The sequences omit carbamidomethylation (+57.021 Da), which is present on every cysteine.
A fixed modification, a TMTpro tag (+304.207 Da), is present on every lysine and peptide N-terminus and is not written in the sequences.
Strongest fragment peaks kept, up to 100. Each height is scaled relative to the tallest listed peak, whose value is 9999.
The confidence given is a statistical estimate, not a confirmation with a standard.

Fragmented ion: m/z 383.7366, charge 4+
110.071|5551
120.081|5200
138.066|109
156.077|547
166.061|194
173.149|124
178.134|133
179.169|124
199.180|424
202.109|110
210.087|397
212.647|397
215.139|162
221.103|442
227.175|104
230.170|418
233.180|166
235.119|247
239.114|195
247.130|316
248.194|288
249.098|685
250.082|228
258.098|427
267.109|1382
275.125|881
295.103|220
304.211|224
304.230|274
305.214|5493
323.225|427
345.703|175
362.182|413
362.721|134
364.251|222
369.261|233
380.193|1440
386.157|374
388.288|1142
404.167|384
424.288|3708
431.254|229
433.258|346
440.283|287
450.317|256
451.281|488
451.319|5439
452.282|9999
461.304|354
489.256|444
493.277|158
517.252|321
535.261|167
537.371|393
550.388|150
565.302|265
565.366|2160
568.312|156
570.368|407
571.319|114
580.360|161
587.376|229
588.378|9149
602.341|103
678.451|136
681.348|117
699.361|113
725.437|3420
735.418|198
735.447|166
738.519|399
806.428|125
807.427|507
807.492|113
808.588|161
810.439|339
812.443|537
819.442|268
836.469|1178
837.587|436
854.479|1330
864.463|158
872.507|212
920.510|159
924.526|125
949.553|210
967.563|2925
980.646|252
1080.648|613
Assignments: 451.319 y1 +K; 588.378 y2 +H; 725.437 y3 +H; 854.479 y4 +E; 967.563 y5 +L; 1080.648 y6 +L; 452.282 b1 +F; 565.366 b2 +L; 678.451 b3 +L; 807.492 b4 +E; 570.368 y2-H2O; 836.469 y4-H2O; 949.553 y5-H2O; 424.288 a1; 537.371 a2; 199.180 int(LL-CO); 227.175 int(LL); 239.114 int(EH-CO); 247.130 int(HH-CO); 249.098 int(EH-H2O); 267.109 int(EH); 275.125 int(HH); 362.182 int(LEH-H2O); 380.193 int(LEH); 386.157 int(EHH-H2O); 404.167 int(EHH); 493.277 int(LLEH); 517.252 int(LEHH); 110.071 imm(H); 120.081 imm(F); 305.214 tag ion
Suggested sequence: FLLEHHK 0.99
PTMs: only the fixed ones; Formula: C60[13C]14H116N14[15N]4O16; Monoisotopic mass: 1530.9168 Da; Error: +0.3 ppm; Measured neutral mass: 1530.917 Da

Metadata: Taxonomy: Rattus norvegicus. Experimental condition: material: hippocampus; time: young adult (8 weeks old at start); tmt mix: ethanol gavage and water gavage rats; fraction: 16. enzyme=trypsin. Instrument used: Q Exactive HF.